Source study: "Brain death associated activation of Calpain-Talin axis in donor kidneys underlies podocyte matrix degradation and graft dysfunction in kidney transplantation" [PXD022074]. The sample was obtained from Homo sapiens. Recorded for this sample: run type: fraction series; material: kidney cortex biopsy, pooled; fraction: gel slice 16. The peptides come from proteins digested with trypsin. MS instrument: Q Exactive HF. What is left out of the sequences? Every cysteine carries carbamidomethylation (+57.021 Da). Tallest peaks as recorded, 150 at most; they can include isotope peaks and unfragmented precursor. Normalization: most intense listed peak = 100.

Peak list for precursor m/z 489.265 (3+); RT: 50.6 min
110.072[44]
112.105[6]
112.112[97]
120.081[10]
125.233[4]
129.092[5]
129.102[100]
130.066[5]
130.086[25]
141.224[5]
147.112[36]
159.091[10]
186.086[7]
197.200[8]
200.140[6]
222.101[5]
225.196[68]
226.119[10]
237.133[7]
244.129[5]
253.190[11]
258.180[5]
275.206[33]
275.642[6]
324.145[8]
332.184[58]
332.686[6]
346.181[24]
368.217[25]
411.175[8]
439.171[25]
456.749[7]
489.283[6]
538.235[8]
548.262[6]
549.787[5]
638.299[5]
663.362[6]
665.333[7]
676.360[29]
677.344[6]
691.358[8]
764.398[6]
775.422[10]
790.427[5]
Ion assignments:
147.11 y1
275.21 y2
676.36 y6
775.42 y7
456.75 y8^2+
549.79 y9^2+
253.19 b2
368.22 b3
691.36 b5
346.18 b5^2+
790.43 b6
129.10 y1-18
130.09 y1-17
258.18 y2-17
112.11 a1
225.20 a2
663.36 a5
186.09 internal AN
237.13 internal HV
244.13 internal DK
324.15 internal WH
439.17 internal DWH
110.07 H immonium
159.09 W immonium
Ranking:
- (+26)-ILDWHVANTDKK (85%)
- something else (15%)
PTMs: an acetaldehyde adduct on the N-terminus; Monoisotopic mass: 1464.7725 Da; Bonds covered: 7 of 11; Organism: Homo sapiens; Observed mass: 1464.773 Da; Order not fixed by the main ion series: I1-L2, A7-D10